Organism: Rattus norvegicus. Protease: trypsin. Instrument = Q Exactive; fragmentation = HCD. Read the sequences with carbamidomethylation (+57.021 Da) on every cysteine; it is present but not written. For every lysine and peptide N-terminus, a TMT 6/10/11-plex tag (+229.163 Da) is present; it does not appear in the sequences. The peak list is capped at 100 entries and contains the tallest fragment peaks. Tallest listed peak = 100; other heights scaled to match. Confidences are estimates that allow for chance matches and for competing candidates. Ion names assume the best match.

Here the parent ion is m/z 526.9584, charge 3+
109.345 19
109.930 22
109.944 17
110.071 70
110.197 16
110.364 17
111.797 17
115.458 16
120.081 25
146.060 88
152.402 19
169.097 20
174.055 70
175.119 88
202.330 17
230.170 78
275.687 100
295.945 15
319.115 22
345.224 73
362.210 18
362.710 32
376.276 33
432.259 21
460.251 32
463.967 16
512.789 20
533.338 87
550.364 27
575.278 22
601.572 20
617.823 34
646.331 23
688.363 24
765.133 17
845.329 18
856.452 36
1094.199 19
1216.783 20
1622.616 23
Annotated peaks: [(175.12, "y1 +R"), (345.22, "y3 +GL"), (460.25, "y4 +D"), (575.28, "y5 +D"), (688.36, "y6 +I"), (856.45, "y8 +PA"), (533.34, "b2 +RF"), (362.21, "b3 2+ +W(kyn)"), (617.82, "b8 2+"), (646.33, "b9 2+ +G"), (120.08, "immonium F"), (230.17, "whole tag")]
Top candidate: RFW(kyn)PAIDDGLR (prob. 0.90)
Modified residues: oxidation to kynurenine on W3
Elemental formula: C69[13C]4H112N19[15N]O19
Matched intensity: 40%
Backbone bonds with an ion: 8 of 10
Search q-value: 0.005
Taxon: Rattus norvegicus